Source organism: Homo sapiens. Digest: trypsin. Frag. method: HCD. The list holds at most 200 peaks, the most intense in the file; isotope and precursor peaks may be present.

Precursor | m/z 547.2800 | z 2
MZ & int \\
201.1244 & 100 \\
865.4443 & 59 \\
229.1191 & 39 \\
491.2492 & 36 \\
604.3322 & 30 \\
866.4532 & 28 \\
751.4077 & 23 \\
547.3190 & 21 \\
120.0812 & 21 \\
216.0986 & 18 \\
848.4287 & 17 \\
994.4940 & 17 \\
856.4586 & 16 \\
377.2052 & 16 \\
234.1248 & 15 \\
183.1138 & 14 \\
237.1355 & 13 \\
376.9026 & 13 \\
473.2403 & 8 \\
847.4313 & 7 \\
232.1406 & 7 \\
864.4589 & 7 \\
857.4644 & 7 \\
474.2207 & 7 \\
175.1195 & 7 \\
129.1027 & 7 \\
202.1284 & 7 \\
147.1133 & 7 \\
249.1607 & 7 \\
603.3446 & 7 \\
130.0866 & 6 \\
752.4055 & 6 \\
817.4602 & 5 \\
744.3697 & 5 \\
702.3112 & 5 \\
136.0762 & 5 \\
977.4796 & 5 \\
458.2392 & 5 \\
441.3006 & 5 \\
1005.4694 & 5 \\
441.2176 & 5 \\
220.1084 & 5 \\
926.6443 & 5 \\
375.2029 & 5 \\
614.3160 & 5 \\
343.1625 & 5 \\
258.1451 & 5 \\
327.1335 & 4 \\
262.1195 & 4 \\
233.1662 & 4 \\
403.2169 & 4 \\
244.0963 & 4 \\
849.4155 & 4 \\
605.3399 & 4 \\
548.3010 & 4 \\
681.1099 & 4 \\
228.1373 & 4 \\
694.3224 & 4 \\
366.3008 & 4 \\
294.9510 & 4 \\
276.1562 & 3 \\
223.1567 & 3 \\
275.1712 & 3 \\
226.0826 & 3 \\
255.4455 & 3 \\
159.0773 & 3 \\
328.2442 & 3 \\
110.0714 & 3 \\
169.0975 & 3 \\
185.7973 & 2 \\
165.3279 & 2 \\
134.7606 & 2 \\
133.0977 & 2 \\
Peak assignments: [(120.0812, "imm(F)"), (129.1027, "y1-18"), (130.0866, "y1-17"), (147.1133, "y1"), (201.1244, "a2"), (202.1284, "a2 iso1"), (216.0986, "int(NT)"), (228.1373, "int(IN)"), (229.1191, "b2"), (234.1248, "int(NF-28)"), (258.1451, "y2-18"), (262.1195, "int(NF)"), (276.1562, "y2"), (343.1625, "b3"), (375.2029, "int(NFI)"), (377.2052, "y3"), (473.2403, "y4-18"), (474.2207, "y4-17"), (491.2492, "y4"), (604.3322, "y5"), (605.3399, "y5 iso1"), (751.4077, "y6"), (752.4055, "y6 iso1"), (847.4313, "y7-18"), (865.4443, "y7"), (866.4532, "y7 iso1"), (994.4940, "y8")]
Assignment: VENFINTQ[Deamidated]K (probable, 95%)
PTMs: deamidation on Q8
Elemental formula: C48H76N12O17
Theoretical neutral mass: 1092.5451 Da
Precursor mass error: +0.3 ppm
Neutral mass: 1092.545 Da